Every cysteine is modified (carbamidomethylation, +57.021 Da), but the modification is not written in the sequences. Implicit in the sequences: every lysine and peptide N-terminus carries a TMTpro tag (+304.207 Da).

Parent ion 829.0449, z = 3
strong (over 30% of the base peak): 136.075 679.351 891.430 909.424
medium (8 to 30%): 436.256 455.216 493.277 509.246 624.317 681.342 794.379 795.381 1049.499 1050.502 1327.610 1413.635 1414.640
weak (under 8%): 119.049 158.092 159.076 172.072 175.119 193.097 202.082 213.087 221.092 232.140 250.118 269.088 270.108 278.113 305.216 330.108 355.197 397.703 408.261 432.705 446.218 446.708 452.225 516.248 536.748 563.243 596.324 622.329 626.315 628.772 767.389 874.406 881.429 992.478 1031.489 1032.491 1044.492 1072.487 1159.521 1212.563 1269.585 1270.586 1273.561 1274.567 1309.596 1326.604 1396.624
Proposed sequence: MGMGNNYSGGYGTPDGLGGYGR
Match confidence: 99%
Modified residues: only the fixed ones | Monoisotopic mass: 2484.1123 Da | Precursor mass error: +0.2 ppm | Matched intensity: 92% | Backbone bonds with an ion: 20 of 21 | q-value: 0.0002 | Observed mass: 2484.113 Da | Order not fixed by the main ion series: G19-Y20
Assigned peaks: [(136.075, "Imm-Y"), (158.092, "y(1)-NH3+"), (159.076, "GT internal"), (172.072, "GN internal"), (175.119, "y(1)+"), (193.097, "GY-CO internal"), (202.082, "SGG internal"), (213.087, "PD internal"), (221.092, "GY internal"), (232.140, "y(2)+"), (250.118, "NY-CO internal"), (270.108, "PDG internal"), (278.113, "NY internal"), (305.216, "intact tag"), (408.261, "a(1)+"), (436.256, "b(1)+"), (446.218, "y(9)++"), (452.225, "y(4)+"), (493.277, "b(2)+"), (509.246, "y(5)+"), (516.248, "y(11)-H2O++"), (596.324, "a(3)+"), (622.329, "y(6)+"), (624.317, "b(3)+"), (679.351, "y(7)+"), (681.342, "b(4)+"), (767.389, "a(5)+"), (794.379, "y(8)+"), (795.381, "b(5)+"), (874.406, "y(9)-NH3+"), (881.429, "a(6)+"), (891.430, "y(9)+"), (909.424, "b(6)+"), (992.478, "y(10)+"), (1031.489, "y(11)-H2O+"), (1032.491, "y(11)-H2O+ isotope"), (1044.492, "a(7)+"), (1049.499, "y(11)+"), (1050.502, "y(11)+ isotope"), (1072.487, "b(7)+"), (1159.521, "b(8)+"), (1212.563, "y(12)+"), (1269.585, "y(13)+"), (1270.586, "y(13)+ isotope"), (1273.561, "b(10)+"), (1274.567, "b(10)+ isotope"), (1326.604, "y(14)+"), (1327.610, "y(14)+ isotope"), (1396.624, "y(15)-NH3+"), (1413.635, "y(15)+"), (1414.640, "y(15)+ isotope")]

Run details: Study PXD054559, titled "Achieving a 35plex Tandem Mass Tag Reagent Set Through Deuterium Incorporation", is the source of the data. The sample was taken from Homo sapiens. Cell lysis in 8 M urea/EPPS, reduction (TCEP), alkylation (iodoacetamide), chloroform-methanol precipitation, Lys-C/trypsin digestion, TMTpro/TMTproD labelling with bridge channel, pooling, Sep-Pak desalting; Orbitrap Exploris 480 / Eclipse LC-MS/MS. The sample: material: cells. Protease: trypsin. Fragmented by HCD.